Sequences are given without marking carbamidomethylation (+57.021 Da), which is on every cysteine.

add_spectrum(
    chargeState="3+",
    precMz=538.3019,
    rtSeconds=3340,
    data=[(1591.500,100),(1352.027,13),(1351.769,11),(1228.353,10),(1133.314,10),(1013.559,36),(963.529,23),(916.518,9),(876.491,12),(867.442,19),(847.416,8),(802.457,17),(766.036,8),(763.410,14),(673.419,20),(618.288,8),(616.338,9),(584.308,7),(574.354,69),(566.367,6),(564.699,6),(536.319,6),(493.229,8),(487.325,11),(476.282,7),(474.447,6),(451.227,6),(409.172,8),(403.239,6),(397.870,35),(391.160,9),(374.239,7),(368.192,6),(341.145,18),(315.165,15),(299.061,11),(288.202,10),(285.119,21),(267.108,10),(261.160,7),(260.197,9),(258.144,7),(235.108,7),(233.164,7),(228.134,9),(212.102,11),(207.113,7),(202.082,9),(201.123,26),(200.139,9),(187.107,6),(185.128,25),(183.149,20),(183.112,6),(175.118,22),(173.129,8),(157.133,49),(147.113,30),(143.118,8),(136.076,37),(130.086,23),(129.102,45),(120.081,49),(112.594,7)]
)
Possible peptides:
  ALNSTLPNEVSLNIK | confident
Error: +0.4 ppm
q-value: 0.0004
Protein: Proteasome subunit alpha type (A0A5K4F0M9)
Protein positions: 194-208
Taxon: Schistosoma mansoni
Precursor neutral mass: 1611.884 Da
Fragment annotation: y(1)-18 = 129.102 | y(1)-17 = 130.086 | y(1) = 147.113 | a(2) = 157.133 | b(2) = 185.128 | y(2) = 260.197 | int(LNS) = 315.165 | int(PNE) = 341.145 | b(4)-18 = 368.192 | y(3) = 374.239 | y(4) = 487.325 | y(5) = 574.354 | y(6) = 673.419 | y(7) = 802.457 | y(8) = 916.518 | y(9) = 1013.559

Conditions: The material is from Schistosoma mansoni. The sample: material: esophageal fragment of adult worm; time: adult, 45 days after mouse infection. The digestion used trypsin. The mass spectrometer used for acquisition was Q Exactive HF.